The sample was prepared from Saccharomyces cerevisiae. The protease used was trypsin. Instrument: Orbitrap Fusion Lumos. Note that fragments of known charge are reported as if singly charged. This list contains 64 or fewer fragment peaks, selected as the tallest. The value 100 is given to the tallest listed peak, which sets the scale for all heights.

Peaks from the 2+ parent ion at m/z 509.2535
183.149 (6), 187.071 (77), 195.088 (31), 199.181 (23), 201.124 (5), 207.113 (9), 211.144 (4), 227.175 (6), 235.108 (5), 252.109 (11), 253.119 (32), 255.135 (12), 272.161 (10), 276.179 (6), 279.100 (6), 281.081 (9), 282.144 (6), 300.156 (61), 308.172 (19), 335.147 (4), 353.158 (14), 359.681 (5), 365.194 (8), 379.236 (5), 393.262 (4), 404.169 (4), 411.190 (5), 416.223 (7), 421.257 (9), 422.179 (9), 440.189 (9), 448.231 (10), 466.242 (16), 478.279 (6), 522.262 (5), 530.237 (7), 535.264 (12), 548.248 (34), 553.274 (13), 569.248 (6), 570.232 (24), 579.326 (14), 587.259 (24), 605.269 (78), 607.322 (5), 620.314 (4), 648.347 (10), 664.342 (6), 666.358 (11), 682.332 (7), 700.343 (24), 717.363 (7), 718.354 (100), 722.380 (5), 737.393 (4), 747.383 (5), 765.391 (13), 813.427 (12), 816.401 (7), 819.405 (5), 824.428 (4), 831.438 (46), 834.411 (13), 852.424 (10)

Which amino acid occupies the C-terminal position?
Phenylalanine, written F.

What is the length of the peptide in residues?
10 residues long.

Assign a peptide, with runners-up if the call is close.
DALIGHGTSF, almost certain, 99%

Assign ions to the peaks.
b2: 187.071
int. GH: 195.088
int. LI-CO: 199.181
int. LI: 227.175
y2-H2O: 235.108
int. GHG: 252.109
y2: 253.119
a3: 272.161
b3-H2O: 282.144
b3: 300.156
int. IGH: 308.172
int. GHGT: 353.158
y7^2: 359.681
int. IGHG: 365.194
y4: 411.190
y8^2: 416.223
int. LIGH: 421.257
y5-H2O: 530.237
y5: 548.248
a6: 579.326
y6-H2O: 587.259
y6: 605.269
b6: 607.322
b7: 664.342
y7-H2O: 700.343
y7: 718.354
a8: 737.393
b8-H2O: 747.383
b8: 765.391
y8-H2O: 813.427
a9: 824.428
y8: 831.438
b9-H2O: 834.411
b9: 852.424